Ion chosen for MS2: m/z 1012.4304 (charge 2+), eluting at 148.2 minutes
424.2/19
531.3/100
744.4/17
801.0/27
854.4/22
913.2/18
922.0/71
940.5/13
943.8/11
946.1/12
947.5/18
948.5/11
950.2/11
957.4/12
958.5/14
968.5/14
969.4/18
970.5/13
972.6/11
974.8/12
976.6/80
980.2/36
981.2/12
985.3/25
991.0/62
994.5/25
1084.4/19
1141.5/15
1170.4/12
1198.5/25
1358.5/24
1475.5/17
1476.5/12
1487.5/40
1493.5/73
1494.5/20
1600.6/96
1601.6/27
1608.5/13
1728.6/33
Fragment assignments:
mz,ion
531.3,b2
1600.6,b12
1493.5,y13
1487.5,b11
1728.6,b13
1601.6,b12+i
1198.5,b9
1358.5,b10
854.4,b5
1494.5,y13+i
424.2,y3
1084.4,b7
969.4,b6
1475.5,y13-H2O
1141.5,b8
970.5,b6+i
940.5,y8
1608.5,y14
1476.5,y13-H2O+i
1170.4,y10
What it could be:
#1 [TMT6plex]-WDPPEDDGGC[Carbamidomethyl]EIQNY (99%)
Elemental formula: C84[13C]4H123N20[15N]O32S; Precursor mass error: -0.3 ppm; Bonds covered: 11 of 14; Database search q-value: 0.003

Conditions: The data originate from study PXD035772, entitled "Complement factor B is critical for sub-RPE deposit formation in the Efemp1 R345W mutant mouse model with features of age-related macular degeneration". The sample was taken from Mus musculus. Protein cleavage by trypsin. Instrument used: Orbitrap Fusion Lumos. Fragmentation used: CID. MS2 resolution: low (0.5 m/z tolerance).